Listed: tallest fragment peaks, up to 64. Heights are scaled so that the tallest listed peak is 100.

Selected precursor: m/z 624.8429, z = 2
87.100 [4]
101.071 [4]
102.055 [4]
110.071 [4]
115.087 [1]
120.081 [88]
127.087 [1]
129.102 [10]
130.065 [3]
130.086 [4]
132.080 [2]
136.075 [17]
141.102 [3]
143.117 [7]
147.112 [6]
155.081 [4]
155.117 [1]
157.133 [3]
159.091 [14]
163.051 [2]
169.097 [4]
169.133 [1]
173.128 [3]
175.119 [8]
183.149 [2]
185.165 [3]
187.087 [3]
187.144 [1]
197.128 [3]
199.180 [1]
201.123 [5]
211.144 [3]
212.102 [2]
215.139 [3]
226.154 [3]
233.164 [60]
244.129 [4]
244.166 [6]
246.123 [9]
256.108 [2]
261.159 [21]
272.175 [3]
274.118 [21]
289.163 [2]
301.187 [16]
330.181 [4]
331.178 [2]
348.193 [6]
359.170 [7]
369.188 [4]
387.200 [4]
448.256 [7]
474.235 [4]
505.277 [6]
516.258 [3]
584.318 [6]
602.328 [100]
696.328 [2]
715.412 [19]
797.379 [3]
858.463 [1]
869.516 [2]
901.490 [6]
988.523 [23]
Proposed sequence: FLSWIPGFGPK
Est. probability: 99%
Matched intensity: 80%
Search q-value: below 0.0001
Protein: TNase-like domain-containing protein (PTTT1_LOCUS53745, A0A8J9X7L8)
Organism: Phaeodactylum tricornutum
Fragment annotation:
mz,ion
120.081,Imm-F
127.087,internal-PG-CO
129.102,y_1-H2O
130.086,y_1-NH3
147.112,y_1
155.081,internal-PG
159.091,Imm-W
173.128,internal-LS-CO
183.149,internal-IP-CO
201.123,internal-LS
211.144,internal-IP
226.154,y_2-H2O
233.164,a_2
244.166,y_2
246.123,internal-SW-CO
256.108,internal-SW-H2O
261.159,b_2
274.118,internal-SW
301.187,y_3
330.181,b_3-H2O
348.193,b_3
359.170,internal-PGFG
369.188,internal-LSW-H2O
387.200,internal-LSW
448.256,y_4
505.277,y_5
516.258,b_4-H2O
602.328,y_6
715.412,y_7
901.490,y_8
988.523,y_9

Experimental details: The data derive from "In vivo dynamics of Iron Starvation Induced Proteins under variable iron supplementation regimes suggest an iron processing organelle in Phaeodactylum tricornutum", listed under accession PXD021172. The sample was sourced from Phaeodactylum tricornutum. Conditions of this sample: material: cells. Cleavage enzyme: trypsin. For these measurements the instrument was Q Exactive Plus.